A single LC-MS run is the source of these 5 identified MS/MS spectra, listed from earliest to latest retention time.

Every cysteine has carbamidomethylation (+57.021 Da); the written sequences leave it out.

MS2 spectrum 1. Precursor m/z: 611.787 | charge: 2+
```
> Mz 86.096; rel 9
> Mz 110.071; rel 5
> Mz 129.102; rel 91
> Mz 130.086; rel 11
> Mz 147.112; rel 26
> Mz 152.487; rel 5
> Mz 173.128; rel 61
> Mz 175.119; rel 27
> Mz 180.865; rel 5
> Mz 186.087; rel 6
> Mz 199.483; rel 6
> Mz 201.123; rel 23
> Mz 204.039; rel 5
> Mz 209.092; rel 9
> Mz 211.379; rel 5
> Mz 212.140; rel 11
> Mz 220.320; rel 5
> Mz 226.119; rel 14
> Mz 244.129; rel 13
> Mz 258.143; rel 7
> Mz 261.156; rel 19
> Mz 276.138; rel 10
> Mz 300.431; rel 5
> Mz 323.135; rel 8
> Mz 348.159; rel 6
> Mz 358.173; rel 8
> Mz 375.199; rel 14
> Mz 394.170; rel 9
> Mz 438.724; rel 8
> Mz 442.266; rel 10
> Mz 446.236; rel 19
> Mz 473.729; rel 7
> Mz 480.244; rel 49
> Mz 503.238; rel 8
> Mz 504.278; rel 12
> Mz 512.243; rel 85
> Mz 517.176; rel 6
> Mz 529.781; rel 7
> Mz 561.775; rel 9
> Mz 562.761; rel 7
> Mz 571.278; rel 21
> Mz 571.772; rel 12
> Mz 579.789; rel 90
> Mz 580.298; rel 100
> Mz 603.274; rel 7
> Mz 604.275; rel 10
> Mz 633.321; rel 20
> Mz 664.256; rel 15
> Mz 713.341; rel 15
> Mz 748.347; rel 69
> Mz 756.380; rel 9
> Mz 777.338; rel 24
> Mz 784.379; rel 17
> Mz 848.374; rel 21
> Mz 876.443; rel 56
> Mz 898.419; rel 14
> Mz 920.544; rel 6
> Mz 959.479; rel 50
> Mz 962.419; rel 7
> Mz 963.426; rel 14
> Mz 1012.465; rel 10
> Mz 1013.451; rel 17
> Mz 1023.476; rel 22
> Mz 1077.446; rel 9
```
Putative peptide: CREM[+15.9949]ALANNK 0.99
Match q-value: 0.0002
Precursor neutral mass: 1221.559 Da
Peak labels:
```
> Mz 86.096; rel 9; id L/I immonium
> Mz 110.071; rel 5; id unassigned
> Mz 129.102; rel 91; id y1-H2O
> Mz 130.086; rel 11; id y1-NH3
> Mz 147.112; rel 26; id y1
> Mz 152.487; rel 5; id unassigned
> Mz 173.128; rel 61; id unassigned
> Mz 175.119; rel 27; id unassigned
> Mz 180.865; rel 5; id unassigned
> Mz 186.087; rel 6; id unassigned
> Mz 199.483; rel 6; id unassigned
> Mz 201.123; rel 23; id unassigned
> Mz 204.039; rel 5; id unassigned
> Mz 209.092; rel 9; id unassigned
> Mz 211.379; rel 5; id unassigned
> Mz 212.140; rel 11; id unassigned
> Mz 220.320; rel 5; id unassigned
> Mz 226.119; rel 14; id unassigned
> Mz 244.129; rel 13; id y2-NH3
> Mz 258.143; rel 7; id unassigned
> Mz 261.156; rel 19; id y2
> Mz 276.138; rel 10; id unassigned
> Mz 300.431; rel 5; id unassigned
> Mz 323.135; rel 8; id unassigned
> Mz 348.159; rel 6; id unassigned
> Mz 358.173; rel 8; id y3-NH3
> Mz 375.199; rel 14; id y3
> Mz 394.170; rel 9; id unassigned
> Mz 438.724; rel 8; id unassigned
> Mz 442.266; rel 10; id unassigned
> Mz 446.236; rel 19; id y4
> Mz 473.729; rel 7; id unassigned
> Mz 480.244; rel 49; id unassigned
> Mz 503.238; rel 8; id unassigned
> Mz 504.278; rel 12; id unassigned
> Mz 512.243; rel 85; id unassigned
> Mz 517.176; rel 6; id unassigned
> Mz 529.781; rel 7; id unassigned
> Mz 561.775; rel 9; id unassigned
> Mz 562.761; rel 7; id unassigned
> Mz 571.278; rel 21; id unassigned
> Mz 571.772; rel 12; id unassigned
> Mz 579.789; rel 90; id precursor-CH4SO^2
> Mz 580.298; rel 100; id unassigned
> Mz 603.274; rel 7; id precursor-NH3^2
> Mz 604.275; rel 10; id unassigned
> Mz 633.321; rel 20; id unassigned
> Mz 664.256; rel 15; id b5
> Mz 713.341; rel 15; id b6-CH4SO
> Mz 748.347; rel 69; id unassigned
> Mz 756.380; rel 9; id unassigned
> Mz 777.338; rel 24; id b6
> Mz 784.379; rel 17; id b7-CH4SO
> Mz 848.374; rel 21; id b7
> Mz 876.443; rel 56; id unassigned
> Mz 898.419; rel 14; id b8-CH4SO
> Mz 920.544; rel 6; id unassigned
> Mz 959.479; rel 50; id unassigned
> Mz 962.419; rel 7; id b8
> Mz 963.426; rel 14; id unassigned
> Mz 1012.465; rel 10; id b9-CH4SO
> Mz 1013.451; rel 17; id unassigned
> Mz 1023.476; rel 22; id unassigned
> Mz 1077.446; rel 9; id unassigned
```
Likely also present: TVM[+15.9949]KDETVER (2+, m/z 612.30): y1 = 175.119 | b2 = 201.123 | b3 = 348.159 | y4 = 504.278 | y5 = 633.321 | y6 = 748.347 | y7 = 876.443 | y8 = 1023.476

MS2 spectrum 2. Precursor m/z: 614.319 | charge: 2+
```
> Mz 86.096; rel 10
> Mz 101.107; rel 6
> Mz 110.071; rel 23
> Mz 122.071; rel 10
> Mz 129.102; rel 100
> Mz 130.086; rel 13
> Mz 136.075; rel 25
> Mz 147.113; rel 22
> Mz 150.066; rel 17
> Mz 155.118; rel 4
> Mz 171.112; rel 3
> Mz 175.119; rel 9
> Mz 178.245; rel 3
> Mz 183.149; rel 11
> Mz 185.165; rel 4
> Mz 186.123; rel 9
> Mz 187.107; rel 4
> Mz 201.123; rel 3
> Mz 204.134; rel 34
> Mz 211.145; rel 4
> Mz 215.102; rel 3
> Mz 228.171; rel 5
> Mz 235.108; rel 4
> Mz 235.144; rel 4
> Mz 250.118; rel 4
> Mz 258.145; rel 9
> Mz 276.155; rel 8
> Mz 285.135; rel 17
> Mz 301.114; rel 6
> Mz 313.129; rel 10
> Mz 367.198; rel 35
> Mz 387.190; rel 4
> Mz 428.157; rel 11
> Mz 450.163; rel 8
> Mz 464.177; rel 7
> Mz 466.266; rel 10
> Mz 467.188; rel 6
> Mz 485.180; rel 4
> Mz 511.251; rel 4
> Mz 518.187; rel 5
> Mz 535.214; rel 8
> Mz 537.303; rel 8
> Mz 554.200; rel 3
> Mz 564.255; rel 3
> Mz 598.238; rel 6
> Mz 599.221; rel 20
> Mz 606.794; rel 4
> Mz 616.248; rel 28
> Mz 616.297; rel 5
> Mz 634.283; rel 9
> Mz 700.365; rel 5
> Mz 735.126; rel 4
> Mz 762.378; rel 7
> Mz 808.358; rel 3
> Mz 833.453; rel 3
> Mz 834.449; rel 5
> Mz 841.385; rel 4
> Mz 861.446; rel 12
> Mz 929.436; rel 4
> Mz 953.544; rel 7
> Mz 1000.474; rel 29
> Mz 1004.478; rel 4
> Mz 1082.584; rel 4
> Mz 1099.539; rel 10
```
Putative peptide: KVANDYAVYGK 0.99
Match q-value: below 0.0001
Precursor neutral mass: 1226.623 Da
Peak labels:
```
> Mz 86.096; rel 10; id unassigned
> Mz 101.107; rel 6; id a1
> Mz 110.071; rel 23; id unassigned
> Mz 122.071; rel 10; id unassigned
> Mz 129.102; rel 100; id y1-H2O
> Mz 130.086; rel 13; id y1-NH3
> Mz 136.075; rel 25; id Y immonium
> Mz 147.113; rel 22; id y1
> Mz 150.066; rel 17; id unassigned
> Mz 155.118; rel 4; id unassigned
> Mz 171.112; rel 3; id unassigned
> Mz 175.119; rel 9; id unassigned
> Mz 178.245; rel 3; id unassigned
> Mz 183.149; rel 11; id unassigned
> Mz 185.165; rel 4; id unassigned
> Mz 186.123; rel 9; id y2-H2O
> Mz 187.107; rel 4; id y2-NH3
> Mz 201.123; rel 3; id unassigned
> Mz 204.134; rel 34; id y2
> Mz 211.145; rel 4; id b2-NH3
> Mz 215.102; rel 3; id unassigned
> Mz 228.171; rel 5; id b2
> Mz 235.108; rel 4; id unassigned
> Mz 235.144; rel 4; id unassigned
> Mz 250.118; rel 4; id unassigned
> Mz 258.145; rel 9; id unassigned
> Mz 276.155; rel 8; id unassigned
> Mz 285.135; rel 17; id unassigned
> Mz 301.114; rel 6; id AND internal
> Mz 313.129; rel 10; id unassigned
> Mz 367.198; rel 35; id y3
> Mz 387.190; rel 4; id unassigned
> Mz 428.157; rel 11; id unassigned
> Mz 450.163; rel 8; id unassigned
> Mz 464.177; rel 7; id ANDY internal
> Mz 466.266; rel 10; id y4
> Mz 467.188; rel 6; id unassigned
> Mz 485.180; rel 4; id unassigned
> Mz 511.251; rel 4; id b5-NH3
> Mz 518.187; rel 5; id unassigned
> Mz 535.214; rel 8; id unassigned
> Mz 537.303; rel 8; id y5
> Mz 554.200; rel 3; id unassigned
> Mz 564.255; rel 3; id unassigned
> Mz 598.238; rel 6; id unassigned
> Mz 599.221; rel 20; id unassigned
> Mz 606.794; rel 4; id unassigned
> Mz 616.248; rel 28; id unassigned
> Mz 616.297; rel 5; id unassigned
> Mz 634.283; rel 9; id unassigned
> Mz 700.365; rel 5; id y6
> Mz 735.126; rel 4; id unassigned
> Mz 762.378; rel 7; id b7
> Mz 808.358; rel 3; id unassigned
> Mz 833.453; rel 3; id a8
> Mz 834.449; rel 5; id unassigned
> Mz 841.385; rel 4; id unassigned
> Mz 861.446; rel 12; id b8
> Mz 929.436; rel 4; id y8
> Mz 953.544; rel 7; id unassigned
> Mz 1000.474; rel 29; id y9
> Mz 1004.478; rel 4; id unassigned
> Mz 1082.584; rel 4; id unassigned
> Mz 1099.539; rel 10; id y10
```

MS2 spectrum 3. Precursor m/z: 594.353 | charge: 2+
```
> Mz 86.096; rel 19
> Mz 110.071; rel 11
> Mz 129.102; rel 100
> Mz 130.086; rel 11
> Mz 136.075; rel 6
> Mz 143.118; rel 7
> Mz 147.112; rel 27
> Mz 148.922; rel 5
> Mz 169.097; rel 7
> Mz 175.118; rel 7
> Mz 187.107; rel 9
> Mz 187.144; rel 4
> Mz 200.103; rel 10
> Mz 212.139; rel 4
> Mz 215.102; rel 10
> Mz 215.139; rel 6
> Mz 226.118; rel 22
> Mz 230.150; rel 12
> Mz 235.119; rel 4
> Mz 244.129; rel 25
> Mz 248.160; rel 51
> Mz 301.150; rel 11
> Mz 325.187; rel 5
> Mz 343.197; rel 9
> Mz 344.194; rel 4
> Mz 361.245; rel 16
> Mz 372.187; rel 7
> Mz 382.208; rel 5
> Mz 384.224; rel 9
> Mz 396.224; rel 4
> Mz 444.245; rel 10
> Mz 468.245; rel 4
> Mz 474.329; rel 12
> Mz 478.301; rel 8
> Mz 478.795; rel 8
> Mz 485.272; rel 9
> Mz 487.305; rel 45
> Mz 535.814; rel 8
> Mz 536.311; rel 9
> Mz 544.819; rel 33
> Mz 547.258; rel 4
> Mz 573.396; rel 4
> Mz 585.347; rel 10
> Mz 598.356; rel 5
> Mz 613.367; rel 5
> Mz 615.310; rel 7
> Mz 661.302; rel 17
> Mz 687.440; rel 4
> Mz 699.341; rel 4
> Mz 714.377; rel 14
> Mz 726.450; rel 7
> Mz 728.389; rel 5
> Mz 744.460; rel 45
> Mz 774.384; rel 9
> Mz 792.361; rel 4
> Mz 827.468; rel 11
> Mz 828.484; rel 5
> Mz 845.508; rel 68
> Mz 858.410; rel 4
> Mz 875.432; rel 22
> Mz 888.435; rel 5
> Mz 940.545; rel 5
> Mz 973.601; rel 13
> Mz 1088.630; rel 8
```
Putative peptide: VDKTGNVLITK 0.90
Precursor neutral mass: 1186.691 Da
Peak labels:
```
> Mz 86.096; rel 19; id L/I immonium
> Mz 110.071; rel 11; id unassigned
> Mz 129.102; rel 100; id y1-H2O
> Mz 130.086; rel 11; id y1-NH3
> Mz 136.075; rel 6; id unassigned
> Mz 143.118; rel 7; id unassigned
> Mz 147.112; rel 27; id y1
> Mz 148.922; rel 5; id unassigned
> Mz 169.097; rel 7; id unassigned
> Mz 175.118; rel 7; id unassigned
> Mz 187.107; rel 9; id a2
> Mz 187.144; rel 4; id IT-CO internal
> Mz 200.103; rel 10; id unassigned
> Mz 212.139; rel 4; id unassigned
> Mz 215.102; rel 10; id b2
> Mz 215.139; rel 6; id IT internal
> Mz 226.118; rel 22; id unassigned
> Mz 230.150; rel 12; id y2-H2O
> Mz 235.119; rel 4; id unassigned
> Mz 244.129; rel 25; id DK internal
> Mz 248.160; rel 51; id y2
> Mz 301.150; rel 11; id unassigned
> Mz 325.187; rel 5; id b3-H2O
> Mz 343.197; rel 9; id b3
> Mz 344.194; rel 4; id unassigned
> Mz 361.245; rel 16; id y3
> Mz 372.187; rel 7; id TGNV internal
> Mz 382.208; rel 5; id unassigned
> Mz 384.224; rel 9; id GNVL internal
> Mz 396.224; rel 4; id unassigned
> Mz 444.245; rel 10; id b4
> Mz 468.245; rel 4; id unassigned
> Mz 474.329; rel 12; id y4
> Mz 478.301; rel 8; id y9-H2O^2
> Mz 478.795; rel 8; id y9-NH3^2
> Mz 485.272; rel 9; id unassigned
> Mz 487.305; rel 45; id y9^2
> Mz 535.814; rel 8; id y10-H2O^2
> Mz 536.311; rel 9; id y10-NH3^2
> Mz 544.819; rel 33; id y10^2
> Mz 547.258; rel 4; id unassigned
> Mz 573.396; rel 4; id y5
> Mz 585.347; rel 10; id precursor-H2O^2
> Mz 598.356; rel 5; id unassigned
> Mz 613.367; rel 5; id unassigned
> Mz 615.310; rel 7; id b6
> Mz 661.302; rel 17; id unassigned
> Mz 687.440; rel 4; id y6
> Mz 699.341; rel 4; id unassigned
> Mz 714.377; rel 14; id b7
> Mz 726.450; rel 7; id y7-H2O
> Mz 728.389; rel 5; id unassigned
> Mz 744.460; rel 45; id y7
> Mz 774.384; rel 9; id unassigned
> Mz 792.361; rel 4; id unassigned
> Mz 827.468; rel 11; id b8
> Mz 828.484; rel 5; id y8-NH3
> Mz 845.508; rel 68; id y8
> Mz 858.410; rel 4; id unassigned
> Mz 875.432; rel 22; id unassigned
> Mz 888.435; rel 5; id unassigned
> Mz 940.545; rel 5; id b9
> Mz 973.601; rel 13; id y9
> Mz 1088.630; rel 8; id y10
```
Likely also present: AGAITINSNNGR (2+, m/z 594.31): y1 = 175.118 | b3 = 200.103 | y5 = 547.258 | y6 = 661.302 | b8 = 728.389 | y7 = 774.384 | y8 = 875.432

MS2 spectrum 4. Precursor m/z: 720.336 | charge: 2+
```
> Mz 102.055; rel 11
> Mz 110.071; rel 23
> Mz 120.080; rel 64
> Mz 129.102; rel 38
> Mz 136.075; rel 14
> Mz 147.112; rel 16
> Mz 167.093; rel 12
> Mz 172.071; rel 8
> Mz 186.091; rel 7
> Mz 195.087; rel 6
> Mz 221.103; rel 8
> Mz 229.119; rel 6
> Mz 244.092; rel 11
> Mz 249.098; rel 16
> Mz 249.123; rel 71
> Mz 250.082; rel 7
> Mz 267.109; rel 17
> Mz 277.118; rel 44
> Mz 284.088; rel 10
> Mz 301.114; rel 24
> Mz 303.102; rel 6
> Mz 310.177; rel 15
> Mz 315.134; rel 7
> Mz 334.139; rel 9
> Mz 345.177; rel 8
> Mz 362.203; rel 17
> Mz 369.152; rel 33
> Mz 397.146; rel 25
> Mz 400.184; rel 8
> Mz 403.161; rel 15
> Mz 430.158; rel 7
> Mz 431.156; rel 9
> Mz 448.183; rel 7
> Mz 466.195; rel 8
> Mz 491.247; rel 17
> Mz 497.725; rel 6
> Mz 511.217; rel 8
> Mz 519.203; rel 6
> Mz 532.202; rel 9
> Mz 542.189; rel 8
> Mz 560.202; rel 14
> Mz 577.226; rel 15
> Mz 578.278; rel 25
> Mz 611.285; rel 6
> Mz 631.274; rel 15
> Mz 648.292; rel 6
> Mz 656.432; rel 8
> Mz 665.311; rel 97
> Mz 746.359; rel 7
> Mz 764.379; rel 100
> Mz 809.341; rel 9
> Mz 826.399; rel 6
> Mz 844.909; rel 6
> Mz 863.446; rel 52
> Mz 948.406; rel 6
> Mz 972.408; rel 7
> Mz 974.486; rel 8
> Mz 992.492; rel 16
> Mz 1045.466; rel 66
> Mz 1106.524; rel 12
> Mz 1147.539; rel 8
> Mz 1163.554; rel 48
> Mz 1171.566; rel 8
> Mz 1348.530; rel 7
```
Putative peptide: FEGNEVVSSENTK 0.99
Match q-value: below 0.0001
Species: Prevotella intermedia
Precursor neutral mass: 1438.657 Da
Peak labels:
```
> Mz 102.055; rel 11; id E immonium
> Mz 110.071; rel 23; id unassigned
> Mz 120.080; rel 64; id F immonium
> Mz 129.102; rel 38; id y1-H2O
> Mz 136.075; rel 14; id unassigned
> Mz 147.112; rel 16; id y1
> Mz 167.093; rel 12; id unassigned
> Mz 172.071; rel 8; id GN internal
> Mz 186.091; rel 7; id unassigned
> Mz 195.087; rel 6; id unassigned
> Mz 221.103; rel 8; id unassigned
> Mz 229.119; rel 6; id EV internal
> Mz 244.092; rel 11; id NE internal
> Mz 249.098; rel 16; id unassigned
> Mz 249.123; rel 71; id a2
> Mz 250.082; rel 7; id unassigned
> Mz 267.109; rel 17; id unassigned
> Mz 277.118; rel 44; id b2
> Mz 284.088; rel 10; id unassigned
> Mz 301.114; rel 24; id EGN internal
> Mz 303.102; rel 6; id unassigned
> Mz 310.177; rel 15; id unassigned
> Mz 315.134; rel 7; id unassigned
> Mz 334.139; rel 9; id b3
> Mz 345.177; rel 8; id y3-NH3
> Mz 362.203; rel 17; id y3
> Mz 369.152; rel 33; id unassigned
> Mz 397.146; rel 25; id unassigned
> Mz 400.184; rel 8; id GNEV internal
> Mz 403.161; rel 15; id unassigned
> Mz 430.158; rel 7; id EGNE internal
> Mz 431.156; rel 9; id b4-NH3
> Mz 448.183; rel 7; id b4
> Mz 466.195; rel 8; id unassigned
> Mz 491.247; rel 17; id y4
> Mz 497.725; rel 6; id unassigned
> Mz 511.217; rel 8; id unassigned
> Mz 519.203; rel 6; id unassigned
> Mz 532.202; rel 9; id unassigned
> Mz 542.189; rel 8; id unassigned
> Mz 560.202; rel 14; id b5-NH3
> Mz 577.226; rel 15; id b5
> Mz 578.278; rel 25; id y5
> Mz 611.285; rel 6; id unassigned
> Mz 631.274; rel 15; id unassigned
> Mz 648.292; rel 6; id unassigned
> Mz 656.432; rel 8; id unassigned
> Mz 665.311; rel 97; id y6
> Mz 746.359; rel 7; id unassigned
> Mz 764.379; rel 100; id y7
> Mz 809.341; rel 9; id unassigned
> Mz 826.399; rel 6; id unassigned
> Mz 844.909; rel 6; id unassigned
> Mz 863.446; rel 52; id y8
> Mz 948.406; rel 6; id unassigned
> Mz 972.408; rel 7; id unassigned
> Mz 974.486; rel 8; id y9-H2O
> Mz 992.492; rel 16; id y9
> Mz 1045.466; rel 66; id unassigned
> Mz 1106.524; rel 12; id y10
> Mz 1147.539; rel 8; id unassigned
> Mz 1163.554; rel 48; id y11
> Mz 1171.566; rel 8; id unassigned
> Mz 1348.530; rel 7; id unassigned
```

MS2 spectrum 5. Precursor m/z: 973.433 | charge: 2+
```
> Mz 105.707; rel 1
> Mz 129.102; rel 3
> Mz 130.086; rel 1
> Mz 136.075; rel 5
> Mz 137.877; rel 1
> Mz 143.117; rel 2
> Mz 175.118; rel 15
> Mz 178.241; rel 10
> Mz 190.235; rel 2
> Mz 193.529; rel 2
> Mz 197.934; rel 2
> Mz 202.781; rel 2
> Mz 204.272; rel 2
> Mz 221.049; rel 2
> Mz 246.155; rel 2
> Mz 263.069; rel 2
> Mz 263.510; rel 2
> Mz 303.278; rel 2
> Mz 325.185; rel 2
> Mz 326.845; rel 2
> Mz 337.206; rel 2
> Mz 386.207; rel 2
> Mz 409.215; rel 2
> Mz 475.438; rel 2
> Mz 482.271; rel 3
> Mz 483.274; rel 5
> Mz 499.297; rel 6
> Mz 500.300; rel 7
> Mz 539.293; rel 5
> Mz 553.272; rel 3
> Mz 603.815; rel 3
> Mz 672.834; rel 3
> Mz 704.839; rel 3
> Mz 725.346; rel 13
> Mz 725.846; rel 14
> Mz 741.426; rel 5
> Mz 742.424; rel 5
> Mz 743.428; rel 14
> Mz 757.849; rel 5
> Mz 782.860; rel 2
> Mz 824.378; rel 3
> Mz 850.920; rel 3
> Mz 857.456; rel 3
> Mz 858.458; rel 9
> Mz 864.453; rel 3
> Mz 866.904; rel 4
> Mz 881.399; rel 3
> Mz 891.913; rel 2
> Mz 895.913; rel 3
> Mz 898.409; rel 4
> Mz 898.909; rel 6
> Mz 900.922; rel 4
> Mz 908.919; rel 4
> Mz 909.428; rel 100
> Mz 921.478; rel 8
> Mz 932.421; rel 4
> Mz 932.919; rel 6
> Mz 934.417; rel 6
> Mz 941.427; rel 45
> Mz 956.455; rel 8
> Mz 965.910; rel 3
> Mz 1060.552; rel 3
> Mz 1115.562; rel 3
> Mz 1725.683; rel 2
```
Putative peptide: GIM[+15.9949]DCM[+15.9949]ERGPLTGSYAR 0.90
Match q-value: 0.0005
Precursor neutral mass: 1944.851 Da
Peak labels:
```
> Mz 105.707; rel 1; id unassigned
> Mz 129.102; rel 3; id unassigned
> Mz 130.086; rel 1; id unassigned
> Mz 136.075; rel 5; id Y immonium
> Mz 137.877; rel 1; id unassigned
> Mz 143.117; rel 2; id a2
> Mz 175.118; rel 15; id y1
> Mz 178.241; rel 10; id unassigned
> Mz 190.235; rel 2; id unassigned
> Mz 193.529; rel 2; id unassigned
> Mz 197.934; rel 2; id unassigned
> Mz 202.781; rel 2; id unassigned
> Mz 204.272; rel 2; id unassigned
> Mz 221.049; rel 2; id unassigned
> Mz 246.155; rel 2; id y2
> Mz 263.069; rel 2; id unassigned
> Mz 263.510; rel 2; id unassigned
> Mz 303.278; rel 2; id unassigned
> Mz 325.185; rel 2; id unassigned
> Mz 326.845; rel 2; id unassigned
> Mz 337.206; rel 2; id unassigned
> Mz 386.207; rel 2; id unassigned
> Mz 409.215; rel 2; id y3
> Mz 475.438; rel 2; id unassigned
> Mz 482.271; rel 3; id unassigned
> Mz 483.274; rel 5; id unassigned
> Mz 499.297; rel 6; id unassigned
> Mz 500.300; rel 7; id unassigned
> Mz 539.293; rel 5; id y10^2
> Mz 553.272; rel 3; id y5
> Mz 603.815; rel 3; id y11^2
> Mz 672.834; rel 3; id unassigned
> Mz 704.839; rel 3; id unassigned
> Mz 725.346; rel 13; id unassigned
> Mz 725.846; rel 14; id unassigned
> Mz 741.426; rel 5; id unassigned
> Mz 742.424; rel 5; id unassigned
> Mz 743.428; rel 14; id unassigned
> Mz 757.849; rel 5; id unassigned
> Mz 782.860; rel 2; id unassigned
> Mz 824.378; rel 3; id unassigned
> Mz 850.920; rel 3; id unassigned
> Mz 857.456; rel 3; id unassigned
> Mz 858.458; rel 9; id unassigned
> Mz 864.453; rel 3; id y8
> Mz 866.904; rel 4; id unassigned
> Mz 881.399; rel 3; id unassigned
> Mz 891.913; rel 2; id unassigned
> Mz 895.913; rel 3; id unassigned
> Mz 898.409; rel 4; id unassigned
> Mz 898.909; rel 6; id unassigned
> Mz 900.922; rel 4; id unassigned
> Mz 908.919; rel 4; id unassigned
> Mz 909.428; rel 100; id unassigned
> Mz 921.478; rel 8; id y9
> Mz 932.421; rel 4; id unassigned
> Mz 932.919; rel 6; id unassigned
> Mz 934.417; rel 6; id unassigned
> Mz 941.427; rel 45; id precursor-CH4SO^2
> Mz 956.455; rel 8; id unassigned
> Mz 965.910; rel 3; id unassigned
> Mz 1060.552; rel 3; id y10-NH3
> Mz 1115.562; rel 3; id unassigned
> Mz 1725.683; rel 2; id unassigned
```

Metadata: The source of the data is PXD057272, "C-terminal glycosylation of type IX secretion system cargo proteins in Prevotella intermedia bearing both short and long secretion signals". The sample was prepared from Prevotella intermedia ATCC 25611 = DSM 20706. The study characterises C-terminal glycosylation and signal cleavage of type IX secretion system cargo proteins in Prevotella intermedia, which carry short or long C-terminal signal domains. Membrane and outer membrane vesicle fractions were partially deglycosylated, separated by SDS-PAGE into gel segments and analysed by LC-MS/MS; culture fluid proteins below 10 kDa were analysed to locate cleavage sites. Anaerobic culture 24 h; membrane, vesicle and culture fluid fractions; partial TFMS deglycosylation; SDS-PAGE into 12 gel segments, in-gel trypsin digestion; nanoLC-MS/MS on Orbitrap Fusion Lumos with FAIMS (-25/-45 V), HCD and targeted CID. Recorded for this sample: strain: ATCC 25611; medium: brain-heart infusion and tryptic soy broth with hemin, vitamin K and cysteine; time: 24 h growth. Protein digestion was performed with trypsin. Recorded on Orbitrap Fusion Lumos.